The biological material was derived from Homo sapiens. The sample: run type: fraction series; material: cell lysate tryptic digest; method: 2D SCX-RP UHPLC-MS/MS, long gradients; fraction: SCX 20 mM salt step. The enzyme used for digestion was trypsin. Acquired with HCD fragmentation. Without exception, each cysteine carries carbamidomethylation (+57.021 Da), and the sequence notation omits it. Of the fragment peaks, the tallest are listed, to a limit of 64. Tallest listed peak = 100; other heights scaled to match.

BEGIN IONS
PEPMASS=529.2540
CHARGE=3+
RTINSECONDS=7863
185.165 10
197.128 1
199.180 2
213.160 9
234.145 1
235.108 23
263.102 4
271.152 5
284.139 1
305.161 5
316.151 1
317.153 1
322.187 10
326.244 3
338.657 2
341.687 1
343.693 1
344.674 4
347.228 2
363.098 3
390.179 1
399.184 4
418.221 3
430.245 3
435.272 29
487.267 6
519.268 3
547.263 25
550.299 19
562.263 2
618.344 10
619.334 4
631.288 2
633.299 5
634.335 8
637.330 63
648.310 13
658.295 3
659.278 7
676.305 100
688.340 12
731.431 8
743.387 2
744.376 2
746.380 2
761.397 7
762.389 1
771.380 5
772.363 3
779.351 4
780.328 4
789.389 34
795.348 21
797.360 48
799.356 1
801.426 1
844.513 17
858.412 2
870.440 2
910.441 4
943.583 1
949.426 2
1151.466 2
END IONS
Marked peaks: 322.19 y_2, 435.27 y_3, 550.30 y_4, 637.33 y_5, 797.36 y_6, 399.18 y_6(2+), 910.44 y_7, 271.15 b_2, 418.22 b_3, 547.26 b_4, 676.31 b_5, 338.66 b_5(2+), 789.39 b_6, 949.43 b_7, 305.16 y_2-NH3, 779.35 y_6-H2O, 780.33 y_6-NH3, 390.18 y_6-H2O(2+), 659.28 b_5-NH3, 771.38 b_6-H2O, 772.36 b_6-NH3, 519.27 a_4, 648.31 a_5, 761.40 a_6, 316.15 int(SDL), 363.10 int(CSD), 562.26 int(RFEE)
Suggested sequence: (carb)-ARFEELCSDLFR
Confidence: 99%
Also possible: n/a
Mods: carbamylation on the N-terminus | Formula: C68H104N20O22S | Monoisotopic mass: 1584.7355 Da | Mass error: +3.0 ppm | Matched intensity: 69% | Cleavages seen: 9 of 11 | Measured neutral mass: 1584.740 Da